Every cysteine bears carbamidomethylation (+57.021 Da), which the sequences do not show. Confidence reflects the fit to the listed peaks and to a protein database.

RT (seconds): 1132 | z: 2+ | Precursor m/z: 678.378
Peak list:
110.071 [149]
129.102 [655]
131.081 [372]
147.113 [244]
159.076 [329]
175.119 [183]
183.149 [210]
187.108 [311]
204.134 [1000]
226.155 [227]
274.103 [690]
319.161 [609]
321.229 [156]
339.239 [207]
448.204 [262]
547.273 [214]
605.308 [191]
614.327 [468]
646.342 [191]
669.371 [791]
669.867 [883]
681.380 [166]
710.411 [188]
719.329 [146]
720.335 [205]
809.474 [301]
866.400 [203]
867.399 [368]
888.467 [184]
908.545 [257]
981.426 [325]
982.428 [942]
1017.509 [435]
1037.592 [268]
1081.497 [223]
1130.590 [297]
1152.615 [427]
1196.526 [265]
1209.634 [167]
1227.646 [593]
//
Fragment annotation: 147.113 = y1 +K, 204.134 = y2 +G, 319.161 = y3 +N(+0.98), 448.204 = y4 +E, 547.273 = y5 +V, 646.342 = y6 +V, 888.467 = y8 +EI, 1017.509 = y9 +E, 1130.590 = y10 +I, 1227.646 = y11 +P, 614.327 = y11(2+), 226.155 = b2 +KP, 339.239 = b3 +I, 710.411 = b6 +EEI, 809.474 = b7 +V, 908.545 = b8 +V, 1037.592 = b9 +E, 1152.615 = b10 +N(+0.98), 1209.634 = b11 +G, 129.102 = y1-H2O, 187.108 = y2-NH3, 321.229 = b3-H2O, 669.371 = prec-H2O(2+), 669.867 = prec-NH3(2+), 681.380 = internal PIEEIV
Suggested sequence: KPIEEIVVEN(+0.98)GK [99%]
Modified residues: deamidation on N10 | Molecular formula: C60H102N14O21 | Theoretical neutral mass: 1354.7344 Da | Backbone bonds with an ion: 10 of 11 | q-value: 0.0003 | Source protein: Rab GDP dissociation inhibitor (LOC118300425, A0A8D3C1X4) | Location: 285-296 | Organism: Scophthalmus maximus | Residues whose order the peaks leave open: E5-I6

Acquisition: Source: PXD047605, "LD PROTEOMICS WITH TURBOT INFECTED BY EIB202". Sample from Scophthalmus maximus. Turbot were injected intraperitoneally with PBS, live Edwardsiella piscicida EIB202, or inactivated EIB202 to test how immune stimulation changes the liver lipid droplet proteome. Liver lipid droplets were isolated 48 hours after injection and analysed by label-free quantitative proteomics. Experimental condition: material: liver lipid droplets; time: 48 hours post-injection; treatment: PBS injection (control). Digestion protease: trypsin. The instrument was Q Exactive HF, and the fragmentation method was HCD.